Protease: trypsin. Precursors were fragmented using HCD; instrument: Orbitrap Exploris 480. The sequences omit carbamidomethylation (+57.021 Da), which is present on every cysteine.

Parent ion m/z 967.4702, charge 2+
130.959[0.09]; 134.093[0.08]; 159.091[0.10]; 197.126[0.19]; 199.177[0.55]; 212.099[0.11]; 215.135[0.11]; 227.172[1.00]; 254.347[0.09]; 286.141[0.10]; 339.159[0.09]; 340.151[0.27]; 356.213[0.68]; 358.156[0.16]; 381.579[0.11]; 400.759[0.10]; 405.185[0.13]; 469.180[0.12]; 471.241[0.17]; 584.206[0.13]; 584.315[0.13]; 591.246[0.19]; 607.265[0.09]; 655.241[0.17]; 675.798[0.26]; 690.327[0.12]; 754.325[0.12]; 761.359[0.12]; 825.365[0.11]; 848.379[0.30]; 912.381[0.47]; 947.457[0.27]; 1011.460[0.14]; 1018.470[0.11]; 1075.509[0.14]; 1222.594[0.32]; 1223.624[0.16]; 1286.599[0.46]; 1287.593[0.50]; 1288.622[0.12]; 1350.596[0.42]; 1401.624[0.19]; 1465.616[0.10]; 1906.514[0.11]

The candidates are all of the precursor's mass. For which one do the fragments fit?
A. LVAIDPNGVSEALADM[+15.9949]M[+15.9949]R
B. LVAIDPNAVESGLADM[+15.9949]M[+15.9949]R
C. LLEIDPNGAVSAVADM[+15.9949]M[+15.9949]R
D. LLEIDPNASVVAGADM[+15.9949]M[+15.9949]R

It's C: LLEIDPNGAVSAVADM[+15.9949]M[+15.9949]R. Number of matched b and y ions: 2 for A, 4 for B, 11 for C and 7 for D.

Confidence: 0.99
Ions assigned: [(199.177, "a2"), (212.099, "internal PN"), (227.172, "b2"), (356.213, "b3"), (358.156, "internal EID"), (405.185, "y3-CH4SO"), (469.180, "y3"), (471.241, "internal LEID"), (584.206, "y4"), (584.315, "b5"), (591.246, "y5-CH4SO"), (655.241, "y5"), (675.798, "y13²⁺"), (754.325, "y6"), (825.365, "y7"), (848.379, "y8-CH4SO"), (912.381, "y8"), (1011.460, "y9"), (1075.509, "y11-CH4SO"), (1286.599, "y13-CH4SO"), (1287.593, "y13-CH4SO iso1"), (1350.596, "y13"), (1401.624, "y14-CH4SO"), (1465.616, "y14")]